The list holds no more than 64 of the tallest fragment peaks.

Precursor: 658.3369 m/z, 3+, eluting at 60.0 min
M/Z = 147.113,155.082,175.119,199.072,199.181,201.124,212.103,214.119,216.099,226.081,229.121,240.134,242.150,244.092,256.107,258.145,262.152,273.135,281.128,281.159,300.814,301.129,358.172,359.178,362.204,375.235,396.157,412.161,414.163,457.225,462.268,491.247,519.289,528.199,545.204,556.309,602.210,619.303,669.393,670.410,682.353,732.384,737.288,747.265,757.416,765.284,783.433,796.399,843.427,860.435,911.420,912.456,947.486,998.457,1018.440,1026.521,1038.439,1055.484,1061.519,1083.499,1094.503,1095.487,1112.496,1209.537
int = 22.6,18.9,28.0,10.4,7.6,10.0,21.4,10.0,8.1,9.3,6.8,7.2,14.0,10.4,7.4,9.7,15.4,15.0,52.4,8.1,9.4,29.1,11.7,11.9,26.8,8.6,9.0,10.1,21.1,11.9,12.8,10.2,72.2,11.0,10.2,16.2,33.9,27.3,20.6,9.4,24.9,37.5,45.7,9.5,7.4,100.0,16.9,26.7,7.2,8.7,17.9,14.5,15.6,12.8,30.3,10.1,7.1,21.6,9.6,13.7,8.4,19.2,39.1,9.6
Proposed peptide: GAIKDALNENSQLQESQK - confident, 99%
Molecular formula: C81H137N25O32 | Theoretical neutral mass: 1971.9861 Da | Error: +1.4 ppm | Bond coverage: 12 of 17 | Protein match: Melanoma inhibitory activity protein 2 (Mia2, A0A8I5ZSK4) | Residues: 810-827 | Taxon: Rattus norvegicus | Measured neutral mass: 1971.989 Da | Residues whose order the peaks leave open: G1-I3, K4-A6, S16-Q17
Fragment ions: 147.113 y1; 362.204 y3; 491.247 y4; 619.303 y5; 732.384 y6; 860.435 y7; 947.486 y8; 1061.519 y9; 242.150 b3; 556.309 b6; 669.393 b7; 783.433 b8; 1026.521 b10; 258.145 y2-NH3; 843.427 y7-NH3

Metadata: The sample originates from Rattus norvegicus. The sample: strain: Sprague-Dawley; material: liver; treatment: disulfiram; dose: 100 mg/kg body weight; medium: standard diet; time: 12 weeks. The protease used was trypsin. Spectra were recorded on Q Exactive using HCD fragmentation.